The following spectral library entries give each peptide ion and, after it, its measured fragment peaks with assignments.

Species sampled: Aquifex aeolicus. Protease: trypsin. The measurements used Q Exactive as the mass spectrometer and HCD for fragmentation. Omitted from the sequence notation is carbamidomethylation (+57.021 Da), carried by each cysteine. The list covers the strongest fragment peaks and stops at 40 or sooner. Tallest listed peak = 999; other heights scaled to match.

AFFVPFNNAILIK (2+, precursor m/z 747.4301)
	Mz=175.119 | ab=62
	Mz=183.149 | ab=38
	Mz=185.165 | ab=40
	Mz=191.118 | ab=303 | annotation=a(2)
	Mz=197.128 | ab=38 | annotation=internal VP
	Mz=199.181 | ab=36 | annotation=internal IL-CO
	Mz=215.139 | ab=40
	Mz=217.134 | ab=55 | annotation=internal PF-CO
	Mz=219.113 | ab=784 | annotation=b(2)
	Mz=219.147 | ab=173 | annotation=internal FV-CO
	Mz=227.175 | ab=34 | annotation=internal IL
	Mz=229.154 | ab=43
	Mz=245.128 | ab=47 | annotation=internal PF
	Mz=247.144 | ab=38 | annotation=internal FV
	Mz=321.160 | ab=209
	Mz=359.169 | ab=66 | annotation=internal PFN
	Mz=366.181 | ab=680 | annotation=b(3)
	Mz=373.281 | ab=39 | annotation=y(3)
	Mz=437.254 | ab=45
	Mz=473.215 | ab=49 | annotation=internal PFNN
	Mz=486.365 | ab=50 | annotation=y(4)
	Mz=515.308 | ab=192 | annotation=y(9)++
	Mz=527.223 | ab=70
	Mz=544.252 | ab=185 | annotation=internal PFNNA
	Mz=611.349 | ab=35
	Mz=616.343 | ab=67
	Mz=623.280 | ab=34
	Mz=629.340 | ab=55
	Mz=640.304 | ab=77
	Mz=657.336 | ab=167 | annotation=internal PFNNAI
	Mz=753.390 | ab=122
	Mz=754.407 | ab=54
	Mz=770.418 | ab=139
	Mz=785.490 | ab=87 | annotation=y(7)
	Mz=866.482 | ab=59
	Mz=883.507 | ab=77
	Mz=932.553 | ab=79 | annotation=y(8)
	Mz=1012.588 | ab=33 | annotation=y(9)-NH3
	Mz=1029.609 | ab=999 | annotation=y(9)
	Mz=1128.682 | ab=83 | annotation=y(10)
Match confidence: high, 99%

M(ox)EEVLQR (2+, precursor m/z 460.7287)
	Mz=173.129 | ab=163
	Mz=175.119 | ab=538 | annotation=y(1)
	Mz=183.113 | ab=304
	Mz=185.092 | ab=138
	Mz=185.165 | ab=231
	Mz=197.129 | ab=117
	Mz=199.071 | ab=114
	Mz=201.124 | ab=397
	Mz=202.108 | ab=149
	Mz=217.082 | ab=406
	Mz=243.134 | ab=999
	Mz=249.090 | ab=241 | annotation=a(2)
	Mz=261.147 | ab=189
	Mz=277.085 | ab=194 | annotation=b(2)
	Mz=303.179 | ab=297 | annotation=y(2)
	Mz=312.155 | ab=425
	Mz=330.166 | ab=120
	Mz=348.177 | ab=181
	Mz=392.203 | ab=139
	Mz=399.234 | ab=102 | annotation=y(3)-NH3
	Mz=406.128 | ab=158 | annotation=b(3)
	Mz=406.686 | ab=117
	Mz=415.691 | ab=212
	Mz=416.261 | ab=526 | annotation=y(3)
	Mz=419.725 | ab=100
	Mz=428.731 | ab=428 | annotation=p-CH4SO++
	Mz=442.243 | ab=155
	Mz=447.220 | ab=183
	Mz=452.218 | ab=119 | annotation=p-NH3++
	Mz=458.199 | ab=436
	Mz=515.331 | ab=609 | annotation=y(4)
	Mz=546.289 | ab=99
	Mz=555.251 | ab=248
	Mz=644.377 | ab=664 | annotation=y(5)
	Mz=708.322 | ab=116
	Mz=723.344 | ab=118
	Mz=755.405 | ab=198 | annotation=y(6)-H2O
	Mz=773.415 | ab=217 | annotation=y(6)
	Mz=783.398 | ab=502
	Mz=820.432 | ab=119
Match confidence: high, 99%

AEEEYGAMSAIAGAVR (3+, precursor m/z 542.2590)
	Mz=159.091 | ab=166
	Mz=173.092 | ab=231 | annotation=a(2)
	Mz=175.119 | ab=352 | annotation=y(1)
	Mz=183.149 | ab=413
	Mz=185.128 | ab=154 | annotation=internal AI
	Mz=197.129 | ab=143
	Mz=201.087 | ab=254 | annotation=b(2)
	Mz=272.172 | ab=246
	Mz=345.224 | ab=229 | annotation=y(3)
	Mz=402.246 | ab=945 | annotation=y(4)
	Mz=444.293 | ab=166
	Mz=473.283 | ab=999 | annotation=y(5)
	Mz=485.245 | ab=124
	Mz=530.271 | ab=153
	Mz=548.284 | ab=215
	Mz=557.378 | ab=160
	Mz=580.318 | ab=349
	Mz=586.368 | ab=461 | annotation=y(6)
	Mz=613.813 | ab=122
	Mz=651.394 | ab=126
	Mz=657.400 | ab=224 | annotation=y(7)
	Mz=659.375 | ab=134
	Mz=670.827 | ab=131
	Mz=671.330 | ab=162
	Mz=674.353 | ab=281
	Mz=679.382 | ab=247
	Mz=686.425 | ab=218
	Mz=695.379 | ab=140
	Mz=700.322 | ab=215
	Mz=706.347 | ab=180
	Mz=706.842 | ab=268
	Mz=744.369 | ab=300
	Mz=744.433 | ab=189 | annotation=y(8)
	Mz=750.291 | ab=293 | annotation=b(7)
	Mz=759.422 | ab=149
	Mz=824.424 | ab=332
	Mz=968.473 | ab=127
	Mz=969.495 | ab=122
	Mz=982.486 | ab=158
	Mz=1066.547 | ab=126
Match confidence: high, 99%